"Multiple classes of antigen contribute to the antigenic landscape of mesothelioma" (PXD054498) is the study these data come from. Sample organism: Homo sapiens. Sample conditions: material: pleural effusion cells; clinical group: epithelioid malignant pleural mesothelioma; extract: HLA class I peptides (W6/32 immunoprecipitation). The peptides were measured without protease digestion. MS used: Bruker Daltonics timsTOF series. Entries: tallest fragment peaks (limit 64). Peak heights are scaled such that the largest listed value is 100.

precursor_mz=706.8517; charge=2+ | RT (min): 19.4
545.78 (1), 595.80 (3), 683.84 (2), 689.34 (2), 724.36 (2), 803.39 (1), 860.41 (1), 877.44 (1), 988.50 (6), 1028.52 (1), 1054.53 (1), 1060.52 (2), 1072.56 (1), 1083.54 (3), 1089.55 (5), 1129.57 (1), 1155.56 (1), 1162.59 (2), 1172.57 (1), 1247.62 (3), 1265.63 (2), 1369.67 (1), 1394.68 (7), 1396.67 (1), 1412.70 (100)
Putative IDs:
1) FRTHFGGGKTTGF (0.99)
Modifications: none
Monoisotopic mass: 1411.6997 Da
Precursor mass error: -7.7 ppm
Bond coverage: 8 of 12
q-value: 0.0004
Protein: Small ribosomal subunit protein eS24 (RPS24, P62847)
Labelled peaks: 724.36 (y8) | 1265.63 (y12) | 689.34 (b5) | 803.39 (b7) | 860.41 (b8) | 988.50 (b9) | 1089.55 (b10) | 595.80 (b11^2) | 1247.62 (b12) | 1172.57 (b11-H2O) | 1412.70 (precursor)